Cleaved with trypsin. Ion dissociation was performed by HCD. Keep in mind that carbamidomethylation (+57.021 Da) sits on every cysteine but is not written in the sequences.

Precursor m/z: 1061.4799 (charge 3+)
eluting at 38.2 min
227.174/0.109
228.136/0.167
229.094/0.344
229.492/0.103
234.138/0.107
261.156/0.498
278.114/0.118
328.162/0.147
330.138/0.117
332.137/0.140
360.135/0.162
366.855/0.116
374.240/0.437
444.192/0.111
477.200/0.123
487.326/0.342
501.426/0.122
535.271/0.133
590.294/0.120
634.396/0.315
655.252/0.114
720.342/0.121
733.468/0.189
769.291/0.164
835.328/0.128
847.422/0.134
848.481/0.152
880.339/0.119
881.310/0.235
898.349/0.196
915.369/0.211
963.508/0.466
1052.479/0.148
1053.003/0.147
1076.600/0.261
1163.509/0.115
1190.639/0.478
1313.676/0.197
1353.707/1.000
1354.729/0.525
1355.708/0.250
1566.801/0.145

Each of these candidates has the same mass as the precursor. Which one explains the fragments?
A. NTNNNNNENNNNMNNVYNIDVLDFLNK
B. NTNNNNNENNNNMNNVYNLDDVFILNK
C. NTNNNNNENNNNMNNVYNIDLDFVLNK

NTNNNNNENNNNMNNVYNLDDVFILNK, candidate B. How many b and y ions does each candidate match? 11 for A, 14 for B and 11 for C.

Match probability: 0.99
Matched peaks:
- 1353.707: y11
- 261.156: y2
- 1190.639: y10
- 963.508: y8
- 374.240: y3
- 229.094: internal NN
- 487.326: y4
- 634.396: y5
- 1076.600: y9
- 915.369: b8
- 733.468: y6
- 228.136: internal NL
- 769.291: b7-NH3
- 360.135: internal NNM
- 848.481: y7
- 328.162: internal NNV
- 1566.801: y13
- 477.200: internal DDVF
- 278.114: internal YN
- 330.138: b3
- 655.252: b6-NH3
- 444.192: b4
- 227.174: internal IL